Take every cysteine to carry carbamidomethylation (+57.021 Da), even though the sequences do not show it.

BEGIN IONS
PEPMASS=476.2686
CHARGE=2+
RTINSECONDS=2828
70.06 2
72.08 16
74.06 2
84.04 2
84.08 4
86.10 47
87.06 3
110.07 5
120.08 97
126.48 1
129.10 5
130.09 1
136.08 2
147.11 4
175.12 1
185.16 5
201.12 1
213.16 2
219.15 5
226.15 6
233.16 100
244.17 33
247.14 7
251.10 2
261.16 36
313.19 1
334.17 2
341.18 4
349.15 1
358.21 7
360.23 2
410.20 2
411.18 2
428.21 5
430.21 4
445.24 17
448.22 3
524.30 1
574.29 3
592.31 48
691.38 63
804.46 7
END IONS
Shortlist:
1. FLVFSNPK	99%
PTMs: none
Molecular formula: C47H70N10O11
Precursor error: +0.1 ppm
Bonds covered: 7 of 7
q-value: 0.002
From protein: Protein farnesyltransferase/geranylgeranyltransferase type-1 subunit alpha (SMACR_03092, A0A8S8ZDD7)
Location: 412-419
Taxon: Sordaria macrospora
Cleavage: one end was not made by the enzyme
Peaks accounted for: 70.06: imm(P); 72.08: imm(V); 84.08: imm(K-NH3); 86.10: imm(L/I); 87.06: imm(N); 120.08: imm(F); 129.10: y1-H2O; 130.09: y1-NH3; 147.11: y1; 185.16: int. LV-CO; 213.16: int. LV; 219.15: int. VF-CO; 226.15: y2-H2O; 233.16: a2; 244.17: y2; 247.14: int. VF; 261.16: b2; 334.17: int. VFS; 341.18: y3-NH3; 349.15: int. FSN; 358.21: y3; 360.23: b3; 428.21: y4-NH3; 445.24: y4; 448.22: int. VFSN; 574.29: y5-H2O; 592.31: y5; 691.38: y6; 804.46: y7

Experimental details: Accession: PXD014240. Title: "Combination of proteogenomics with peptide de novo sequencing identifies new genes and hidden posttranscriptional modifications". Species of origin: Sordaria macrospora. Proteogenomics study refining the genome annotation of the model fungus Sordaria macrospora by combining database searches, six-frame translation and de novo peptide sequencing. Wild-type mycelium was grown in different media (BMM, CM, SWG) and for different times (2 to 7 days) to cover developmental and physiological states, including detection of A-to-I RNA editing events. The sample: strain: R19027 (wild type); genotype: wild type; genome: PRJNA391581; material: mycelium; time: 7 days; medium: BMM liquid medium; method: trypsin digestion, pH 8. The digesting enzyme was trypsin.